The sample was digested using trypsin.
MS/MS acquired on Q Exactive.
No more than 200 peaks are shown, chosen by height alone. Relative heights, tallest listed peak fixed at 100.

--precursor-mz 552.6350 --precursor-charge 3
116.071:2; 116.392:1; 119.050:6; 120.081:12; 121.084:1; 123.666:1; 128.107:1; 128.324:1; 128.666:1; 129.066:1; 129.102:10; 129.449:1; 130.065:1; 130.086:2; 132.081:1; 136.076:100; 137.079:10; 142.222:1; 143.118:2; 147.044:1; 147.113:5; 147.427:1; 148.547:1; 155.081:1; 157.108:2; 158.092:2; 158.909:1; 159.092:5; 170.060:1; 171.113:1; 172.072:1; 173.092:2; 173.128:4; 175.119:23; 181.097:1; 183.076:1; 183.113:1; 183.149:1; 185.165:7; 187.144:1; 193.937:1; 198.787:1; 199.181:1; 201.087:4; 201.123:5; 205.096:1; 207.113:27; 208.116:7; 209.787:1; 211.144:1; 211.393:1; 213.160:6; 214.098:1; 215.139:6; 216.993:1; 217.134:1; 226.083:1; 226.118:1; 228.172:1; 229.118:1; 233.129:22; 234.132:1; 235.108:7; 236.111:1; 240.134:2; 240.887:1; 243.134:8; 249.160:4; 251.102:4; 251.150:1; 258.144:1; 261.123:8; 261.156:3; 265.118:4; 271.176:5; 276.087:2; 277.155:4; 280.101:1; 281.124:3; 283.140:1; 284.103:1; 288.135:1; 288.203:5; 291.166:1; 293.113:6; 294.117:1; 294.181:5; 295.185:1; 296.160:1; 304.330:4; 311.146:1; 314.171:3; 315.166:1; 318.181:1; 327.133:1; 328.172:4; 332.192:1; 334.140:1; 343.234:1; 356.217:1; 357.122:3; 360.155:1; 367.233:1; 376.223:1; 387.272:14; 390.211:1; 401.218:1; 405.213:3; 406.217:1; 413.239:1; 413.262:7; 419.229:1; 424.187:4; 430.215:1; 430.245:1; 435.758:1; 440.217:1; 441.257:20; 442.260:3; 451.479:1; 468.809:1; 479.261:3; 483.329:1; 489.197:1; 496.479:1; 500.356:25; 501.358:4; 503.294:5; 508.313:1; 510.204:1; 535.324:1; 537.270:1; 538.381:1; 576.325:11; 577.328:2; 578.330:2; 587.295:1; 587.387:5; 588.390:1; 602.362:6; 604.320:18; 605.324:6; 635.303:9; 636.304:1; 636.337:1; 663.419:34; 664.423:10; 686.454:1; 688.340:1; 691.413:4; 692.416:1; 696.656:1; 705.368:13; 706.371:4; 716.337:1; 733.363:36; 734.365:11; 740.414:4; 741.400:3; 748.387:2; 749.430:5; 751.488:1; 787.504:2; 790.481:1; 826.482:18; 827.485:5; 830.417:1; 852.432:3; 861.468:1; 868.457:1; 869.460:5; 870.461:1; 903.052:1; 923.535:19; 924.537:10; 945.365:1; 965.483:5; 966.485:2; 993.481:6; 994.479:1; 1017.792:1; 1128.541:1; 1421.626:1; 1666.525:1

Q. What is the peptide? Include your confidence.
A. RNGIYEPYYLVIR
Est. probability: 0.99
Competing matches: none

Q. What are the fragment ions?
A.
Y immonium 136.076
Y immonium isotope 137.079
internal GI-CO 143.118
y1-H2O 157.108
y1-NH3 158.092
internal GI 171.113
internal NG 172.072
y1 175.119
internal LV-CO 185.165
internal LV 213.160
internal PY-CO 233.129
internal PY-CO isotope 234.132
internal IY-CO 249.160
internal PY 261.123
internal YE-CO 265.118
y2-NH3 271.176
internal IY 277.155
y2 288.203
internal YE 293.113
internal YE isotope 294.117
b3-NH3 311.146
internal YY 327.133
b3 328.172
internal YLV 376.223
y3 387.272
a4 413.262
internal PYY 424.187
internal YYL 440.217
b4 441.257
b4 isotope 442.260
y4-NH3 483.329
y4 500.356
y4 isotope 501.358
internal PYYL 537.270
a5 576.325
a5 isotope 577.328
b5-NH3 587.295
b5 604.320
b5 isotope 605.324
internal PYYLV 636.337
y5 663.419
y5 isotope 664.423
a6 705.368
a6 isotope 706.371
b6-NH3 716.337
b6 733.363
b6 isotope 734.365
b12^2+ 741.400
y6 826.482
y6 isotope 827.485
b7 830.417
y7 923.535
y7 isotope 924.537
a8 965.483
a8 isotope 966.485
b8 993.481
b8 isotope 994.479

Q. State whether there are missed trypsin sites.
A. It contains 1, located after R1.

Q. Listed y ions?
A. y1, y2, y3, y4, y5, y6 and y7.

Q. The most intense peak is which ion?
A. The peak at m/z 136.076 is Y immonium: the immonium ion of tyrosine.